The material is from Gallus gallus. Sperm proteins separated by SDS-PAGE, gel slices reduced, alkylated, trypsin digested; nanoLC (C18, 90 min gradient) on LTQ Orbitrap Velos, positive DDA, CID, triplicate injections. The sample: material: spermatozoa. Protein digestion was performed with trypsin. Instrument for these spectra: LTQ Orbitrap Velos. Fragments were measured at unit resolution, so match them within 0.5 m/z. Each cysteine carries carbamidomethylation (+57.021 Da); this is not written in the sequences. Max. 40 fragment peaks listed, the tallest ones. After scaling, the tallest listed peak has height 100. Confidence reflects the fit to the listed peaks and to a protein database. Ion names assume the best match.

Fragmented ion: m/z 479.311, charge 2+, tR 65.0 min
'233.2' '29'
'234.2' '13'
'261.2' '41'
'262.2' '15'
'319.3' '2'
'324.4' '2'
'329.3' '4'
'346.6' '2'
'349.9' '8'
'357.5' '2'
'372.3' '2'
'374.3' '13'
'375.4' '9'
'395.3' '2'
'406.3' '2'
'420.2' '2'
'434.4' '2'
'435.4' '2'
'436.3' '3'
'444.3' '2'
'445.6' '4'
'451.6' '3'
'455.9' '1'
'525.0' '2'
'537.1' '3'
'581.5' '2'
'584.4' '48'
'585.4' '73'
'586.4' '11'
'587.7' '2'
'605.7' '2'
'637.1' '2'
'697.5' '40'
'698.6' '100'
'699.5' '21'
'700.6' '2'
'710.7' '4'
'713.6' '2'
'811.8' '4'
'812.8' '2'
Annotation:
y2: 261.2
y3: 374.3
b5: 584.4
b6: 697.5
a3: 329.3
Possible identities: {"SRIVKLNK": "likely, 65%", "FIIPQIVK": "unlikely, 5%"}
Another sequence also explains some of the peaks.